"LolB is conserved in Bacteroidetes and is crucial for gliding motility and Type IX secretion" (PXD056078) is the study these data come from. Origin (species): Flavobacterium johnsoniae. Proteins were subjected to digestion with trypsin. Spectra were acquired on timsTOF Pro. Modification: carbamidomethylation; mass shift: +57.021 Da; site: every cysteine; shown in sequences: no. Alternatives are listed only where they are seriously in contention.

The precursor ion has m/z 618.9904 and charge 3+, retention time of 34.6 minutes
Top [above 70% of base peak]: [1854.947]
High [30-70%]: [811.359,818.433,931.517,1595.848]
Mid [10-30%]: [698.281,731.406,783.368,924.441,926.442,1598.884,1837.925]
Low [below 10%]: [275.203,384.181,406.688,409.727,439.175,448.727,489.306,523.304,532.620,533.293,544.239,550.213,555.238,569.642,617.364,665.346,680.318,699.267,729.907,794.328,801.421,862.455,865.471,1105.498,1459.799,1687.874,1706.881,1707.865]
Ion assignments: y2 (275.203), y4 (489.306), y5 (617.364), y6 (731.406), y7 (818.433), y7++ (409.727), y8 (931.517), y12++ (729.907), y13 (1595.848), y13+++ (532.620), y14++ (862.455), b5 (698.281), b6 (811.359), b7 (924.441), y7-NH3 (801.421), y14-NH3 (1706.881), b6-NH3 (794.328), parent (1854.947), int HWD (439.175)
Proposed sequence: MQHWDILLSNQVDKK (0.99)
Molecular formula: C82H131N23O24S | Calculated monoisotopic mass: 1853.9458 Da | Source protein: ABC transporter related (Fjoh_2622, A5FGL8) | Neutral mass: 1853.949 Da | Order not fixed by the main ion series: W4-D5, V12-D13